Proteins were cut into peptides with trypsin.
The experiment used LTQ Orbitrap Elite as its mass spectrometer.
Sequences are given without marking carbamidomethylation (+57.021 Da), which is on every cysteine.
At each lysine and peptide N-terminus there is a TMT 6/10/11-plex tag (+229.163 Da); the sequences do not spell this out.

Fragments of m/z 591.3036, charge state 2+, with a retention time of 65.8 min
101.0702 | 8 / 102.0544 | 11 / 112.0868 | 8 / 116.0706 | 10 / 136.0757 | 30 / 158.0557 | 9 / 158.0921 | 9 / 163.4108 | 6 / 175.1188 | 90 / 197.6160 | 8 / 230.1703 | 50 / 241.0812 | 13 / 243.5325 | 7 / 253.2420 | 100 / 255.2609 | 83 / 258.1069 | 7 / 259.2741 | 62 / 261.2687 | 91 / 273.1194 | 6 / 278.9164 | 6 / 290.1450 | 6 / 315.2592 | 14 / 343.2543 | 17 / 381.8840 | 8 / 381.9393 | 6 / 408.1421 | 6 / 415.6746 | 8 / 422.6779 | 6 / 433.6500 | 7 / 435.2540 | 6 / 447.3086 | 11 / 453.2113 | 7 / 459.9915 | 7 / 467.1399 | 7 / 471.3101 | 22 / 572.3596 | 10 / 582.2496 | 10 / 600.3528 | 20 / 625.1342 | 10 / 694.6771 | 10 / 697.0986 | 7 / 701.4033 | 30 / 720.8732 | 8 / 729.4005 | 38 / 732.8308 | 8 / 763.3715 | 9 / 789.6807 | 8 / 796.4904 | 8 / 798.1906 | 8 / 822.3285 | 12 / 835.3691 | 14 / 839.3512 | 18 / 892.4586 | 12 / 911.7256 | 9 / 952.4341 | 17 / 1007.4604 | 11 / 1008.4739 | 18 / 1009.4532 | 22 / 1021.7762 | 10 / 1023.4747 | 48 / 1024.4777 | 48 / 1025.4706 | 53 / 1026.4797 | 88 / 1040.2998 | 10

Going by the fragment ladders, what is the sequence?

The precursor is at m/z 591.3036, its charge is 2+, and its neutral mass is 1180.593 Da.

The y ions, taken from the C-terminus, build up from water plus a proton (19.018):
y1 175.1188: +156.1010 = R
y2 290.1450: +115.0262 = D
y3 453.2113: +163.0663 = Y
y4 582.2496: +129.0383 = E
y6 839.3512: +257.1016 = perhaps A + W, or C(+57.02) + P, or E + Q (order unknown)
Whole peptide (MH+) minus the last y ion: 342.25 = L/I with the terminal +229.16

b series | from N-terminus | start H+ (1.007):
b1 343.2543: +342.2470 = L/I with the terminal +229.16
b2 471.3101: +128.0558 = Q
b3 600.3528: +129.0427 = E
b4 729.4005: +129.0477 = E
b5 892.4586: +163.0581 = Y
What remains between the final b ion and the whole peptide (MH+, less water)? 271.13 = perhaps D + R (order unknown)

The peptide comes out as LQEEYDR, calculated mass 1180.593 Da. The masses do not tell L from I, so that choice is not read from the ladders.

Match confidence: 0.99
Peak identities: 101.0702 = imm(Q) | 102.0544 = imm(E) | 112.0868 = imm(R-17) | 136.0757 = imm(Y) | 158.0921 = y1-17 | 175.1188 = y1 | 230.1703 = cleaved tag | 273.1194 = y2-17 | 290.1450 = y2 | 315.2592 = a1 | 343.2543 = b1 | 408.1421 = int EYD | 453.2113 = y3 | 471.3101 = b2 | 572.3596 = a3 | 582.2496 = y4 | 600.3528 = b3 | 701.4033 = a4 | 729.4005 = b4 | 822.3285 = y6-17 | 839.3512 = y6 | 892.4586 = b5